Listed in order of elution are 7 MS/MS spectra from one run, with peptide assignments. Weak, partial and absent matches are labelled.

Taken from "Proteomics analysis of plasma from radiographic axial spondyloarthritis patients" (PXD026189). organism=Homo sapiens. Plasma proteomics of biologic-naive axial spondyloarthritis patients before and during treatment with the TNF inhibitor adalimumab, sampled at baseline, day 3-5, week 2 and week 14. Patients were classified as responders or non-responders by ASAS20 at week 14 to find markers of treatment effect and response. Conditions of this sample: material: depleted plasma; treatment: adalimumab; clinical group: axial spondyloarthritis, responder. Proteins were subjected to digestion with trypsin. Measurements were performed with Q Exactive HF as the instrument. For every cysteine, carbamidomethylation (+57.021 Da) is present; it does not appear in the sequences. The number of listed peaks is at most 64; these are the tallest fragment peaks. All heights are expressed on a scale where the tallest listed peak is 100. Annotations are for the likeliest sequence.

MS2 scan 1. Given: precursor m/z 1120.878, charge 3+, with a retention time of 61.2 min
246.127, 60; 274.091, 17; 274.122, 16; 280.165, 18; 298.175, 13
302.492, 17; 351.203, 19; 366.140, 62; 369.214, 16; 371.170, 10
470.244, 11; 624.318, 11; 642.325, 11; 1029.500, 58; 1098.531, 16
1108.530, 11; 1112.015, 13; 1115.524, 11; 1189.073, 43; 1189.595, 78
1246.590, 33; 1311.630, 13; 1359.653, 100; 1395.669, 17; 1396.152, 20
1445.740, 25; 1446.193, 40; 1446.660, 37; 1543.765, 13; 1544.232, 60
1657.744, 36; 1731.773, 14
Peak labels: 1189.073 (y21 2+) | 1246.590 (y22 2+) | 1359.653 (y24 2+) | 1543.765 (y28 2+) | 1029.500 (y28 3+) | 274.122 (b2) | 371.170 (b3) | 470.244 (b4) | 642.325 (b6) | 624.318 (b6-H2O) | 246.127 (a2) | 280.165 (int(PVT-H2O)) | 298.175 (int(PVT)) | 369.214 (int(PVTA))
Best match: CLPVTAPEN[Deamidated]GKIVSSAMEPDREYHFGQAVR with an M+1 precursor
ID confidence: low
Runners-up: CLPVTAPEN[Deamidated]GKIVSSAMEPDREYHFGQ[Deamidated]AVR [very low]; CLPVTAPENGKIVSSAMEPDREYHFGQ[Deamidated]AVR with an M+1 precursor [very low]

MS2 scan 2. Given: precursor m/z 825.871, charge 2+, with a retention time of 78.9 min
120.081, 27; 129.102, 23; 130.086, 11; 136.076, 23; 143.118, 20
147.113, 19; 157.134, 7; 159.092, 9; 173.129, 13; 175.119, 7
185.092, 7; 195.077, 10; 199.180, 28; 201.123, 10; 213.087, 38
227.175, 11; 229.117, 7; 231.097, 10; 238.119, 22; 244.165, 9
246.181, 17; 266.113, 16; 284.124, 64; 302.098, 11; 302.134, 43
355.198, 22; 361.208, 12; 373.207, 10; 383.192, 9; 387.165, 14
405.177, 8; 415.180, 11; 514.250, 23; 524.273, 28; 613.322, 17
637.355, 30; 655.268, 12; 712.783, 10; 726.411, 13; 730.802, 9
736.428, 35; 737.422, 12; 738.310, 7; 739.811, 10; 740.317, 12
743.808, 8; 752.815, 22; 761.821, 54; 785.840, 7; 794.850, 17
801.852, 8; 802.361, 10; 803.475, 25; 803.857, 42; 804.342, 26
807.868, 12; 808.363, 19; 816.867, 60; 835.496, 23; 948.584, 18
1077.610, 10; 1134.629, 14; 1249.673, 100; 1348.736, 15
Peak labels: -
Best match: unassigned

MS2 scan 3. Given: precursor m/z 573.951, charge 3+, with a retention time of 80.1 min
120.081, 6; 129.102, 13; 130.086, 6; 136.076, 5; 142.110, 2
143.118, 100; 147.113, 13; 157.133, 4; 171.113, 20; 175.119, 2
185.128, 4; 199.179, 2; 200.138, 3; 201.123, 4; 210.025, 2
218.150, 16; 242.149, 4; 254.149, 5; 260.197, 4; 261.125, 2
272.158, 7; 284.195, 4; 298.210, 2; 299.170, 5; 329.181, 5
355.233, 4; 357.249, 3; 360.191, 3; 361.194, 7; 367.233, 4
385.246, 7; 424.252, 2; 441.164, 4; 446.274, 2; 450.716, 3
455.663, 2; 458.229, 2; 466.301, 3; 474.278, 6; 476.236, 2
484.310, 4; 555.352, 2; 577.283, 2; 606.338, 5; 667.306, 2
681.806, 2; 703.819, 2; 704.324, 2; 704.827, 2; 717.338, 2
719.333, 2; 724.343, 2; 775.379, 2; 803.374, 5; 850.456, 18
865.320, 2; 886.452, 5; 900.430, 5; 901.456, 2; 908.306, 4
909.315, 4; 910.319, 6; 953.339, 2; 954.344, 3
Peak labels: -
Best match: unidentified

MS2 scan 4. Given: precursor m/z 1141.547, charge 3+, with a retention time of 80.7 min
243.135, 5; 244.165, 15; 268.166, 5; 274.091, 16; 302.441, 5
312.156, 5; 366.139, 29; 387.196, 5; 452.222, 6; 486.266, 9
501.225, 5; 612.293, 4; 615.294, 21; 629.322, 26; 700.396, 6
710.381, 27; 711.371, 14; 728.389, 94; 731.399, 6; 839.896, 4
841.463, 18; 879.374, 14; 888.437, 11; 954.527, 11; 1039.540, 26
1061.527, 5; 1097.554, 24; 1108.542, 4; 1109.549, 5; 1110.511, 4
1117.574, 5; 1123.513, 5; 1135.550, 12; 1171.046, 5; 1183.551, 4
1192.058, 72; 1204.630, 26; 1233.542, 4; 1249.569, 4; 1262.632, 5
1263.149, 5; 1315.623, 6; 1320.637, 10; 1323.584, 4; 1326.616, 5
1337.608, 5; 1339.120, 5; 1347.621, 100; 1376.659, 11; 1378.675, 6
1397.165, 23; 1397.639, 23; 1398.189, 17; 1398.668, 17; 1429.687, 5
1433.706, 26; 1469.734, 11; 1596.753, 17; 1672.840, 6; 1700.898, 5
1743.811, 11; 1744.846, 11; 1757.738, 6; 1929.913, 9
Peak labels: 452.222 (y3) | 615.294 (y4) | 841.463 (y6) | 954.527 (y7) | 1204.630 (y9) | 1376.659 (y11) | 1433.706 (y12) | 1596.753 (y13) | 1743.811 (y14) | 1249.569 (y21 2+) | 1347.621 (y23 2+) | 1397.165 (y24 2+) | 243.135 (b2) | 1123.513 (y19-H2O 2+) | 612.293 (b6-H2O) | 711.371 (b7-H2O) | 1339.120 (b25-H2O 2+) | 1135.550 (p-H2O 3+)
Best match: IEGSDKVPVDPATYGQFYGGDSYIILYNYR + a sodium ion in place of a proton (+21.982 Da) (site open)
ID confidence: low

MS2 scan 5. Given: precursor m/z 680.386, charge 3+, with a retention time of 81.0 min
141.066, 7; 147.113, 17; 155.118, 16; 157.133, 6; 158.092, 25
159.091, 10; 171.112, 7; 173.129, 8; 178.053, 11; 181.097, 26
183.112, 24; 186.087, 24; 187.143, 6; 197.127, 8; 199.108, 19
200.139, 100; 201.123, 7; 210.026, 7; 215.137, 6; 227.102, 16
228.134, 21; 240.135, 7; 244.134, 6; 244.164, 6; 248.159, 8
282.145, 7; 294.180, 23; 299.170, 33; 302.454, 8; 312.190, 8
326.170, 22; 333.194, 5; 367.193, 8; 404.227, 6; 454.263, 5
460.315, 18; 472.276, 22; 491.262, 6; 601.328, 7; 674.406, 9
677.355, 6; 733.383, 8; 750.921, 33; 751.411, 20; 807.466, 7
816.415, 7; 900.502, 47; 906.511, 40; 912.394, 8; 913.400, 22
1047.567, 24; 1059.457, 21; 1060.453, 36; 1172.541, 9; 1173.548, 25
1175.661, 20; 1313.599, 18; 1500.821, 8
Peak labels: 147.113 (y1) | 248.159 (y2) | 460.315 (y4) | 674.406 (y6) | 900.502 (y8) | 1047.567 (y9) | 1175.661 (y10) | 1500.821 (y13) | 750.921 (y13 2+) | 807.466 (y14 2+) | 906.511 (y16 2+) | 228.134 (b2) | 200.139 (a2) | 294.180 (int(LPT-H2O)) | 312.190 (int(LPT)) | 326.170 (int(PEV)) | 454.263 (int(PEVK))
Best match: NLPTLPEVKFPEVDVLTK
ID confidence: very high

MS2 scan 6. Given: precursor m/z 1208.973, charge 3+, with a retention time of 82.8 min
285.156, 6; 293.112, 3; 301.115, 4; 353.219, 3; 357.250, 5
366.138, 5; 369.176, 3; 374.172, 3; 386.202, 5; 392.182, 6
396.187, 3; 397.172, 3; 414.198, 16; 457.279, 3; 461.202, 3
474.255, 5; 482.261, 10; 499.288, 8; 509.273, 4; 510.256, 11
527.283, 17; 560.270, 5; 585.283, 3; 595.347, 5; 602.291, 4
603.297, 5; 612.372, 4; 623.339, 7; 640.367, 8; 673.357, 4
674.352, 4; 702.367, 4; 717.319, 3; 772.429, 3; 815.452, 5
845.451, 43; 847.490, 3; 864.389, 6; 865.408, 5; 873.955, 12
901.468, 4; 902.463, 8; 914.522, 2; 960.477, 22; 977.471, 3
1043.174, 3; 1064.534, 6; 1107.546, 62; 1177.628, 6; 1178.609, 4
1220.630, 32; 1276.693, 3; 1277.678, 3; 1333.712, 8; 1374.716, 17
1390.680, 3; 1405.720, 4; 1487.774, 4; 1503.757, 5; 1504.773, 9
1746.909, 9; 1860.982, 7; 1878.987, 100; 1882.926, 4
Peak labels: -
Best match: none found

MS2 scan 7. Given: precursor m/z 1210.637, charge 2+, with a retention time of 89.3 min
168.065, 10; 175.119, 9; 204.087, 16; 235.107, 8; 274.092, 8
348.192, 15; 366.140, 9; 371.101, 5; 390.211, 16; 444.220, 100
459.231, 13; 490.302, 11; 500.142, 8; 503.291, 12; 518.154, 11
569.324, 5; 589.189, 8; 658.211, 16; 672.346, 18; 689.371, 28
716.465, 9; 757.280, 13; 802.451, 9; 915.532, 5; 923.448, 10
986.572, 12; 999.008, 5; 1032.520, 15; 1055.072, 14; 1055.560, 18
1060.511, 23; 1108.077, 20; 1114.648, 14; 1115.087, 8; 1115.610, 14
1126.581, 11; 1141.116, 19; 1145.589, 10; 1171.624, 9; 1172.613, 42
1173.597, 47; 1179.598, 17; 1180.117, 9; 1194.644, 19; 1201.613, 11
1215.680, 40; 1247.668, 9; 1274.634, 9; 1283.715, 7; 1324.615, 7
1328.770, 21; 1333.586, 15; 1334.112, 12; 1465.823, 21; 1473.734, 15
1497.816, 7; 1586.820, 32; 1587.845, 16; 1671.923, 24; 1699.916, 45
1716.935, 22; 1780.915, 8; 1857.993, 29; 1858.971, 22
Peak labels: -
Best match: unidentified